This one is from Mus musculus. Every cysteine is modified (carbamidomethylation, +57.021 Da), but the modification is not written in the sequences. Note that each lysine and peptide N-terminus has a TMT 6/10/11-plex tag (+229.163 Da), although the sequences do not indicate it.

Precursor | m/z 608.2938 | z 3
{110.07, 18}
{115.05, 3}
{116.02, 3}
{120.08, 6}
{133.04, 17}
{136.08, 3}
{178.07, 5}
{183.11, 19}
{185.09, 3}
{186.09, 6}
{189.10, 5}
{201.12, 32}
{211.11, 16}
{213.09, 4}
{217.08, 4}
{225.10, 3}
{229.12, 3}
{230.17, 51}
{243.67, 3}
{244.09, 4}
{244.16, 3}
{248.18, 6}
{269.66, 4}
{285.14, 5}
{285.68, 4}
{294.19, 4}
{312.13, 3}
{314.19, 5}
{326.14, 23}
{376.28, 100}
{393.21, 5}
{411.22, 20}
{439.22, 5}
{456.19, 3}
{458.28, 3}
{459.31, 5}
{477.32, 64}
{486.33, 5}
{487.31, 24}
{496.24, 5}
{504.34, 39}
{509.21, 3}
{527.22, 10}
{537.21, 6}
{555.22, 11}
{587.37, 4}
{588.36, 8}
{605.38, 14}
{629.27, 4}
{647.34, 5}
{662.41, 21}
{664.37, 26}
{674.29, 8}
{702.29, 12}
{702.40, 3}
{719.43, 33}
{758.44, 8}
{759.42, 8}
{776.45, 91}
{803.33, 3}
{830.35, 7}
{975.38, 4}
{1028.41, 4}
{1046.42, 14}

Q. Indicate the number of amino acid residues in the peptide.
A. Length: 9 residues.

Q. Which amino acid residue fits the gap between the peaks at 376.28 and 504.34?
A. The gap comes to 128.06. The residue that fits is glutamine (Q), residue mass 128.06.

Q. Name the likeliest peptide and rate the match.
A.
1) RY[Phospho]ECQLCQK [90%]

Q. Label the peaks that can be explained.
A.
C(cam) immonium 133.04
Y immonium 136.08
intact tag 230.17
y2-NH3^2 244.16
y1 376.28
y2-H2O 486.33
y2-NH3 487.31
y2 504.34
y3-NH3 647.34
y3 664.37
b5-H2O 1028.41
b5 1046.42

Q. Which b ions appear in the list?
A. b5.

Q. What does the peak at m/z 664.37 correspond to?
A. Identity of m/z 664.37: y3 - the last 3 residues (CQK), charge 1+.

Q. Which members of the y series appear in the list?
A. y1, y2 and y3.

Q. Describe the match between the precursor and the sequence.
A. By calculation the m/z is 608.2964, which means an error of -4.2 ppm.